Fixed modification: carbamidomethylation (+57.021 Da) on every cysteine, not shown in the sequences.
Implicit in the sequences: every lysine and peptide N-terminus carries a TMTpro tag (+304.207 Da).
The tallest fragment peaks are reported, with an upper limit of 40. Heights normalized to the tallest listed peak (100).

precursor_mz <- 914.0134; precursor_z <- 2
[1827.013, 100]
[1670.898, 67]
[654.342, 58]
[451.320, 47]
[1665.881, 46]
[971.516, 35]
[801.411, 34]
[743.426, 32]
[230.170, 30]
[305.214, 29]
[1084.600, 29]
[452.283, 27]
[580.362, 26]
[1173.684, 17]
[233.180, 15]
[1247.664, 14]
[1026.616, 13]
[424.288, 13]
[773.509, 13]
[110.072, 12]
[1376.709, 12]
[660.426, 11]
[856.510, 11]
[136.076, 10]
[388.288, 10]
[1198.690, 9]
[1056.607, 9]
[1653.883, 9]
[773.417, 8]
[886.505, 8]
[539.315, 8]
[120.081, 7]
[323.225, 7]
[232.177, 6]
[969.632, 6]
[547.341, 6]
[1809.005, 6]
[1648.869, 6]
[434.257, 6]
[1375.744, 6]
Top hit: FSDFLGLYEK
Est. probability: 0.99
Runners-up: nothing close
Calculated monoisotopic mass: 1826.0111 Da
Precursor mass error: +0.6 ppm
Protein's organism: Python bivittatus
Neutral mass: 1826.012 Da
Order taken from the database: L5-G6
Matched peaks: y(1) 451.320, y(2) 580.362, y(3) 743.426, y(4) 856.510, y(6) 1026.616, y(7) 1173.684, y(9) 1375.744, b(1) 452.283, b(2) 539.315, b(3) 654.342, b(4) 801.411, b(6) 971.516, b(7) 1084.600, b(8) 1247.664, b(9) 1376.709, a(1) 424.288, a(4) 773.417, a(7) 1056.607, prec 1827.013, Imm-F 120.081, Imm-Y 136.076, tag ion 305.214

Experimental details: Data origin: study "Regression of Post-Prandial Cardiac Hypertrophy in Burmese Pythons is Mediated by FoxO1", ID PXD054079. Organism of origin: Python bivittatus. Sample conditions: material: heart ventricle tissue; mixed: pooled feeding timepoints (TMT multiplex). Digestion protease: trypsin. The instrument used was Q Exactive HF-X. Processing: isotope clusters collapsed and converted to charge 1; other peaks left as measured.